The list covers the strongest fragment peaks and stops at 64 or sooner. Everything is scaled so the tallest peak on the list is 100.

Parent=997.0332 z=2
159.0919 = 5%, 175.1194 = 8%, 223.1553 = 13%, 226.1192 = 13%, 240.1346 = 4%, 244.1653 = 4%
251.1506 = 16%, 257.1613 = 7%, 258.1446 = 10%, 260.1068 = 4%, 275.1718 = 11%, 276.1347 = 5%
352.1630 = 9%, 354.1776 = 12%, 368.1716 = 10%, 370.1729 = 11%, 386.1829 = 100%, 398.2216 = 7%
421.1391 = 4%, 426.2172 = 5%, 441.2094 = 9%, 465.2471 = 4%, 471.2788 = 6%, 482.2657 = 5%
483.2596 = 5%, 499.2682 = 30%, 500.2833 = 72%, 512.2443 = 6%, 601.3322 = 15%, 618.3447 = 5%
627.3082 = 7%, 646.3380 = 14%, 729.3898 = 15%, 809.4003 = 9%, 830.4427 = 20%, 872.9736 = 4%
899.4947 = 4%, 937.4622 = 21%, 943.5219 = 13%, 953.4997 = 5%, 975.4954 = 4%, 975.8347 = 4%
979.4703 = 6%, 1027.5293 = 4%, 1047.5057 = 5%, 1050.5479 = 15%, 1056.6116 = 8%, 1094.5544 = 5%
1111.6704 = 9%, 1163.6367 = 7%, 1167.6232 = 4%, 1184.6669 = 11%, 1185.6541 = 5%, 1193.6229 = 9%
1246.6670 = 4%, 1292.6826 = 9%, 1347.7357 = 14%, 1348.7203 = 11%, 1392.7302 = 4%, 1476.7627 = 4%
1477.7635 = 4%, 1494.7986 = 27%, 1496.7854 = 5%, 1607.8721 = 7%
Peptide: TFHIFYQLLTGATPQQK - 0.99
Modifications: none | Elemental formula: C94H141N23O25 | Theoretical neutral mass: 1992.0469 Da | Bond coverage: 12 of 16 | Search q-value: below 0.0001 | Observed mass: 1992.052 Da | Order not fixed by the main ion series: T1-F2, G11-A12, P14-Q15, Q16-K17
Assignments: 386.18 b3; 500.28 y4; 499.27 b4; 1494.80 y13; 937.46 b7; 830.44 y8; 251.15 internal HI; 601.33 y5; 729.39 y7; 1050.55 b8; 1347.74 y12; 646.34 b5; 226.12 internal PQ; 943.52 y9; 223.16 internal HI-CO; 354.18 internal PQQ; 275.17 y2; 1184.67 y11; 368.17 b3-H2O; 258.14 y2-NH3; 809.40 b6; 1056.61 y10; 1163.64 b9; 1607.87 y14; 257.16 y2-H2O; 398.22 internal FHI; 483.26 y4-NH3; 618.34 a5; 1246.67 b10-H2O; 1392.73 b12; 872.97 y15^2; 1477.76 y13-NH3; 1476.76 b13-NH3

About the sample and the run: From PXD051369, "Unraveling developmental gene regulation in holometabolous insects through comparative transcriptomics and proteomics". Organism of origin: Bombyx mori. Sample details: material: whole animal; time: pupa, day 3 post-pupation; stage: pupa. The proteins were cleaved with trypsin. Instrument: Orbitrap Exploris 480 (fragmentation by HCD).